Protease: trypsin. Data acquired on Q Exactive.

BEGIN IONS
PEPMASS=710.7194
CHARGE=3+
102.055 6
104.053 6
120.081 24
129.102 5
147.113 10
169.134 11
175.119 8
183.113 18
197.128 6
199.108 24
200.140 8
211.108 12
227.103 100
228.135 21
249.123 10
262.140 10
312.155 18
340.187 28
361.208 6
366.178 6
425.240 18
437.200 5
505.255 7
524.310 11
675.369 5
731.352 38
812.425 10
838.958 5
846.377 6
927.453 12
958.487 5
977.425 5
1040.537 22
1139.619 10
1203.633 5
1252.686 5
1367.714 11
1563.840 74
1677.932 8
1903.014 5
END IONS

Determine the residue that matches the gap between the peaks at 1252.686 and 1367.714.
A gap of 115.028 fits aspartate (D), residue mass 115.027.

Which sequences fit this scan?
INPEIPVDLVIDHSVQVDK
Estimated probability: 99%
Not ruled out: -

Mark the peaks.
102.06 -> imm. E, 129.10 -> y1-18, 147.11 -> y1, 200.14 -> a2, 211.11 -> b2-17, 228.14 -> b2, 262.14 -> y2, 312.16 -> int(PVD), 340.19 -> int(PEI), 361.21 -> y3, 366.18 -> int(IDH), 425.24 -> int(IPVD), 437.20 -> b4-17, 524.31 -> int(PVDLV), 675.37 -> y6, 812.43 -> y7, 838.96 -> y15^2+, 927.45 -> y8, 1040.54 -> y9, 1252.69 -> y11, 1367.71 -> y12, 1563.84 -> y14, 1903.01 -> y17

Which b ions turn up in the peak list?
b2.

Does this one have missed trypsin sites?
The peptide contains none.

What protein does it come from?
Aconitate hydratase A (citB, P09339), residues 124 to 142.

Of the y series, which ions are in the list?
y1, y2, y3, y6, y7, y8, y9, y11, y12, y14, y15 and y17.